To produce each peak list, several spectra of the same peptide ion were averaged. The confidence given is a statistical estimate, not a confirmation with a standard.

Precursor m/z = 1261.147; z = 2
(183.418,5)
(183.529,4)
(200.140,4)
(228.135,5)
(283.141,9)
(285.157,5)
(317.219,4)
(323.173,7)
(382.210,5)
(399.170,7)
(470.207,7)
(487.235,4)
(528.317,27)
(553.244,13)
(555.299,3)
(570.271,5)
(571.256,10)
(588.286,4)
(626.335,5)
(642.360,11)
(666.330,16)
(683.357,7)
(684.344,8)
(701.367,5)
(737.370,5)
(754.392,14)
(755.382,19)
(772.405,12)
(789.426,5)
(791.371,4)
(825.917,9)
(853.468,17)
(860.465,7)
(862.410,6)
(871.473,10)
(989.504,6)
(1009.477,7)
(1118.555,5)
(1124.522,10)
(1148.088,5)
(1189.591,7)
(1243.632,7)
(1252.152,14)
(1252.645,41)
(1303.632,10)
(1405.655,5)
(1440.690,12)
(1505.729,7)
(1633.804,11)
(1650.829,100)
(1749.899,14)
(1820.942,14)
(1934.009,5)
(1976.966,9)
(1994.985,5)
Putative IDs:
  QVGMATLAVPIHNAEEAFNPNAVK (prob. 0.99)
Molecular formula: C111H177N31O34S
Explained intensity: 80%
Species: Escherichia coli
Assigned peaks: 1650.83: y15, 1252.65: precursor-NH3(2+), 528.32: y5, 755.38: b8-NH3, 853.47: b9-H2O, 1252.15: precursor-H2O(2+), 1749.90: y16, 1820.94: y17, 754.39: b8-H2O, 772.41: b8, 1440.69: y13, 642.36: y6, 1633.80: y15-NH3, 1303.63: y12, 871.47: b9, 571.26: b6-NH3, 1976.97: b19-NH3, 825.92: y15(2+), 283.14: PNA internal, 684.34: b7-NH3, 470.21: b5-NH3, 860.47: y8, 399.17: b4-NH3, 1189.59: y11, 683.36: b7-H2O, 989.50: y9, 789.43: y7, 382.21: PNAV internal, 1934.01: y18, 285.16: b3, 701.37: b7, 1118.56: y10, 228.14: b2, 570.27: b6-H2O, 200.14: a2, 487.24: b5, 317.22: y3, 588.29: b6

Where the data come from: Source organism: Escherichia coli. Fragmentation technique: HCD.